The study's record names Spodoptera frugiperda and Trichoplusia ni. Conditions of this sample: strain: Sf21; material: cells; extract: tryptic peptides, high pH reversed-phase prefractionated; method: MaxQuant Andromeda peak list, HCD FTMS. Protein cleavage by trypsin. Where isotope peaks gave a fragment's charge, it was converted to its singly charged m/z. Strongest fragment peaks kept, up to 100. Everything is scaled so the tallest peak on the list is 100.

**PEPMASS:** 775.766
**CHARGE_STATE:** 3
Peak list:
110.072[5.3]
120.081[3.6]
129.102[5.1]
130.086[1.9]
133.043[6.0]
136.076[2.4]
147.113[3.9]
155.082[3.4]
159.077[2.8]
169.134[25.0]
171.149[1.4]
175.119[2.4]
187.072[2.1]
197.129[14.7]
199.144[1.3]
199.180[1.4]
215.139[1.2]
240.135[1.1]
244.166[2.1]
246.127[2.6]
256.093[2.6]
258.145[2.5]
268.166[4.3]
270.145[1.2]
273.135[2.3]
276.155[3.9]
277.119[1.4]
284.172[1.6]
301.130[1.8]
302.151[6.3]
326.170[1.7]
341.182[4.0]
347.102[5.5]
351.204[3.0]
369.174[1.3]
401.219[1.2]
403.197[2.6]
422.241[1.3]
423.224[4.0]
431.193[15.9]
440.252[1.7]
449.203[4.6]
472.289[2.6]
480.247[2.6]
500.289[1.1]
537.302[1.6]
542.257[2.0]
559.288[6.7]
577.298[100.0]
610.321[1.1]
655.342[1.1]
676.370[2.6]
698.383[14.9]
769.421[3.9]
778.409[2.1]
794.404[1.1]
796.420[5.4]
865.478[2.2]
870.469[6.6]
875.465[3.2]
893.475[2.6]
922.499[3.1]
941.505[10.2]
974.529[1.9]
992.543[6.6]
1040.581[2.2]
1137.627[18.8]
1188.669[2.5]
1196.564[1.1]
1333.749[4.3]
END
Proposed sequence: PVPDKPATSVPVPVATAPEVTPR (0.99)
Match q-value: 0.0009; From protein: Protein Star isoform X1 (LOC118270407, A0A9R0D6H0); Protein positions: 43-65; Organism: Spodoptera frugiperda; Precursor neutral mass: 2324.276 Da; Order taken from the database: P1-V2, P3-K5, P6-S9, P11-V12, P18-E19, V20-P22
Peak assignments: 175.119: y1, 472.289: y4, 698.383: y6, 769.421: y7, 870.469: y8, 941.505: y9, 1040.581: y10, 1137.627: y11, 1333.749: y13, 197.129: b2, 537.302: b5, 893.475: b9, 992.543: b10, 1188.669: b12, 341.182: y6-NH3++, 875.465: b9-H2O, 974.529: b10-H2O, 169.134: a2, 865.478: a9, 268.166: internal-PVA, 270.145: internal-PAT, 326.170: internal-PEV, 440.252: internal-VPDK, 610.321: internal-PDKPAT